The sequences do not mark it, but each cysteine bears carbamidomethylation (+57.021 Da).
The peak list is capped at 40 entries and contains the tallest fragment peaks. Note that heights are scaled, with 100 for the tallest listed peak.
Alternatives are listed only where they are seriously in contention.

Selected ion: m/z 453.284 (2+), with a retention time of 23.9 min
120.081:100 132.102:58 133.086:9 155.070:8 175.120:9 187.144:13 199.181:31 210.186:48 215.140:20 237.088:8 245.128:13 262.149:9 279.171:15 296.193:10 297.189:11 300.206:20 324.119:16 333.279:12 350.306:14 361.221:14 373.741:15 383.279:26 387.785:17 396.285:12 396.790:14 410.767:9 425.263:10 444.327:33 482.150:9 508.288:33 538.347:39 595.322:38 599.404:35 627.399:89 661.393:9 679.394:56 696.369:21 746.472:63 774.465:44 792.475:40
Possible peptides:
1) IIRPFFL (50%)
2) LLRPFFL (50%)
Ions assigned (best match): 120.081 [immonium F], 132.102 [y1], 199.181 [a2], 245.128 [internal-PF], 279.171 [y2], 383.279 [b3], 599.404 [a5], 627.399 [b5], 679.394 [y5], 746.472 [a6], 774.465 [b6], 792.475 [y6]

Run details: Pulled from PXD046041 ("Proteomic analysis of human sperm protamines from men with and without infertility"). The sample was prepared from Homo sapiens. The protease here was trypsin. The mass spectrometer was Orbitrap Fusion Lumos.